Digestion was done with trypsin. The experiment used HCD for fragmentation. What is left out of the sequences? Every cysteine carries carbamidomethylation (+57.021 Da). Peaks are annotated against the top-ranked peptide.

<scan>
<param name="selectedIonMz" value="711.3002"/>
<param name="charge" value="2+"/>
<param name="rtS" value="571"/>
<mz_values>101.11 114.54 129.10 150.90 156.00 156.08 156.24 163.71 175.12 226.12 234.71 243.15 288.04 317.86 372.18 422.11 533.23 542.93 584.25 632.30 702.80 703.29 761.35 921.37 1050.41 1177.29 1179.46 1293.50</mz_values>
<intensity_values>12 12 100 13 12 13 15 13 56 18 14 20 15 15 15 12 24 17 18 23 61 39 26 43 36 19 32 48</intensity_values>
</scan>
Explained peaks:
  175.12 y1 +R
  533.23 y4 +END
  632.30 y5 +V
  761.35 y6 +E
  921.37 y7 +C
  1050.41 y8 +E
  1179.46 y9 +E
  1293.50 y10 +N
  243.15 b2 +KN
  372.18 b3 +E
  226.12 b2-NH3
  101.11 a1
  702.80 prec-NH3++
Leading candidate: KNEECEVENDR
Certainty: firm, 99%
Explained intensity: 56%; Measured neutral mass: 1420.586 Da; Termini: one end was not made by the enzyme; Residues the ladder does not order: E8-D10